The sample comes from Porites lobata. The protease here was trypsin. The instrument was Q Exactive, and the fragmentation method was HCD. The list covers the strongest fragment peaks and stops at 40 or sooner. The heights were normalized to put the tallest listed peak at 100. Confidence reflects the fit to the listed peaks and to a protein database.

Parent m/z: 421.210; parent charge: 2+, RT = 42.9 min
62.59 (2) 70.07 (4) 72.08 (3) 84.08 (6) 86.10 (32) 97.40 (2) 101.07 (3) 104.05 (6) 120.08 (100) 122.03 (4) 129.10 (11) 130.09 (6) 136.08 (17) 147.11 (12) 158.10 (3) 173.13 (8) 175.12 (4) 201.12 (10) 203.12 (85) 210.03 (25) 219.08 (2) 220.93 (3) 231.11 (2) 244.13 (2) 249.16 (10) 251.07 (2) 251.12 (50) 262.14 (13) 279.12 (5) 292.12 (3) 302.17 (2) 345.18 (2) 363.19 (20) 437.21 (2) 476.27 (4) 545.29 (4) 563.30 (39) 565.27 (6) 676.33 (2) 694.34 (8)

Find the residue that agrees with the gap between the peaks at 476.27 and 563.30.
The spacing comes out at 87.03. That corresponds to serine (S), residue mass 87.03.

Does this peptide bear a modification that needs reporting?
The answer is no.

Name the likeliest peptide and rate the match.
FMSLTDK (prob. 0.99)

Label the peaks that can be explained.
120.08 [imm F] | 251.12 [a2] | 563.30 [y5] | 86.10 [imm L/I] | 363.19 [y3] | 262.14 [y2] | 147.11 [y1] | 129.10 [y1-H2O] | 201.12 [int. SL] | 694.34 [y6] | 173.13 [int. SL-CO] | 130.09 [y1-NH3] | 104.05 [imm M] | 84.08 [imm K-NH3] | 279.12 [b2] | 476.27 [y4] | 545.29 [y5-H2O] | 676.33 [y6-H2O] | 219.08 [int. MS] | 345.18 [y3-H2O] | 244.13 [y2-H2O] | 302.17 [int. SLT]

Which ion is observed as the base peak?
The ion imm F accounts for m/z 120.08: the immonium ion of phenylalanine.

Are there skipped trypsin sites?
It has none.

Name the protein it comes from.
Histidine kinase/HSP90-like ATPase domain-containing protein (PLOB_00026159, A0ABN8NRC1), residues 171 to 177.